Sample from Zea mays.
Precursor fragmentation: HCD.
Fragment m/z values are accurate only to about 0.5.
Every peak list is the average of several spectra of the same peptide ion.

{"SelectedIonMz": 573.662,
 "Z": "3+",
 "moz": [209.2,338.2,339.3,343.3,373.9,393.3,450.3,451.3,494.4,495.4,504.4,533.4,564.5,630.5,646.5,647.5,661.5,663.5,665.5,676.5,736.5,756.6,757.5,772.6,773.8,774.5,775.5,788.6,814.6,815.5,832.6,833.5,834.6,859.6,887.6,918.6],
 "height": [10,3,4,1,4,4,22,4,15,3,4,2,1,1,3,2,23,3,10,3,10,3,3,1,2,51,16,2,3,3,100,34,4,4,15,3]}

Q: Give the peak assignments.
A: 209.2 is b2 | 393.3 is y3 | 450.3 is b4 | 451.3 is b4 iso1 | 494.4 is y4 | 495.4 is y4 iso1 | 646.5 is y6-H2O | 661.5 is b7 | 757.5 is b8-NH3 | 774.5 is b8 | 775.5 is b8 iso1 | 814.6 is y8-H2O | 832.6 is y8 | 833.5 is y8 iso1 | 887.6 is b9

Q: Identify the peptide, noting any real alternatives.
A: AHQLPGGLLPAGITAFR
Conf.: 99%

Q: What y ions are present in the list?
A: y3, y4 and y8.